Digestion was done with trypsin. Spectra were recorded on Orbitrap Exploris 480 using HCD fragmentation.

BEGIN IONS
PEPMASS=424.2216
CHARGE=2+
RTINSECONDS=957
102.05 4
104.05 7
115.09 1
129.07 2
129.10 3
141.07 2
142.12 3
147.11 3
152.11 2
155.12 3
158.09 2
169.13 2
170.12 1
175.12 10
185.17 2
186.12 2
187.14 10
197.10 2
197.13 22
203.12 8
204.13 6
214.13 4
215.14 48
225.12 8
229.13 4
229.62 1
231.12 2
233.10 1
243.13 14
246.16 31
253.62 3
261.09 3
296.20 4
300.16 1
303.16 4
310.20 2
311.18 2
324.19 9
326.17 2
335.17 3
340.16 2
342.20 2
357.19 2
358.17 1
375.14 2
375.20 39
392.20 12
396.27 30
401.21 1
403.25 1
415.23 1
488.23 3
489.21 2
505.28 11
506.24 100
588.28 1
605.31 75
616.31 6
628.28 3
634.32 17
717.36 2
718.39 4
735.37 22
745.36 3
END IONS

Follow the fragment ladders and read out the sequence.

The 2+ precursor at m/z 424.2216 corresponds to a neutral mass of 846.429 Da.

y ions in order from the C-terminus, measured from water plus a proton (19.018):
y1 175.12: +156.10 = R
y2 246.16: +71.04 = A
y3 375.20: +129.04 = E
y4 506.24: +131.04 = M
y5 605.31: +99.07 = V
y6 718.39: +113.08 = L/I
MH+ - last y ion: 129.05 = E

Starting from a proton (1.007), the b series reads from the N-terminus:
b2 243.13: +242.12 = possibly E + L/I, or K + N
b3 342.20: +99.07 = V

With a calculated mass of 846.427 Da, ELVMEAR is the matched peptide. The masses do not tell L from I, so that choice is not read from the ladders.

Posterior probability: 99%
Assignments:
102.05 a1
104.05 immonium M
158.09 y1-NH3
175.12 y1
203.12 internal VM-CO
215.14 a2
225.12 b2-H2O
229.13 y2-NH3
231.12 internal VM
233.10 internal ME-CO
243.13 b2
246.16 y2
253.62 y4^2+
261.09 internal ME
303.16 y5^2+
324.19 b3-H2O
342.20 b3
357.19 y3-H2O
358.17 y3-NH3
375.20 y3
488.23 y4-H2O
489.21 y4-NH3
506.24 y4
588.28 y5-NH3
605.31 y5
718.39 y6